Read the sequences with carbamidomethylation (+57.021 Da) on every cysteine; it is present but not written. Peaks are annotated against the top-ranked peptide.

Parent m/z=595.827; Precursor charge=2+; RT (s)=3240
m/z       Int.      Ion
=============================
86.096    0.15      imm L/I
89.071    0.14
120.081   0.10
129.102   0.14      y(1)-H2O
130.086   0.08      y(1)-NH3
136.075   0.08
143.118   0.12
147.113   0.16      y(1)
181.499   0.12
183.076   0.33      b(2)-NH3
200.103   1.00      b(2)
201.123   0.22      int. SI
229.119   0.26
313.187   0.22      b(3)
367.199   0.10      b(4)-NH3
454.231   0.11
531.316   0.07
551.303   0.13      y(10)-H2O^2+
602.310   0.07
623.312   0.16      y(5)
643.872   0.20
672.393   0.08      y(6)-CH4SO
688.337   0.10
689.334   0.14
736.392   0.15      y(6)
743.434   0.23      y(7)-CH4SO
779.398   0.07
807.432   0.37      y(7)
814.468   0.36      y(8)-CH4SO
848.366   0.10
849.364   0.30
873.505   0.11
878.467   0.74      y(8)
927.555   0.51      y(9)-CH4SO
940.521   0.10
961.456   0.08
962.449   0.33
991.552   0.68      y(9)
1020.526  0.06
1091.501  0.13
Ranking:
1) AQLAALM[Oxidation]ESIK: 0.99
Modified residues: oxidation on M7 | Elemental formula: C51H91N13O17S | Calculated monoisotopic mass: 1189.6377 Da | Cleavages seen: 6 of 10 | From protein: U1 snRNP-associated protein Usp106, putative (TGME49_262960, A0A125YN00) | Protein's organism: Toxoplasma gondii | Observed mass: 1189.639 Da

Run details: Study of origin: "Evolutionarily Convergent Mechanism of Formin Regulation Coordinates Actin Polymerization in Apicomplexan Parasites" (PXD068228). The origin of the sample is Toxoplasma gondii ME49. Sample conditions: strain: ME49; extract: in-gel tryptic digest. Peptides were produced with trypsin as the protease. Mass spectrometer: Orbitrap Eclipse.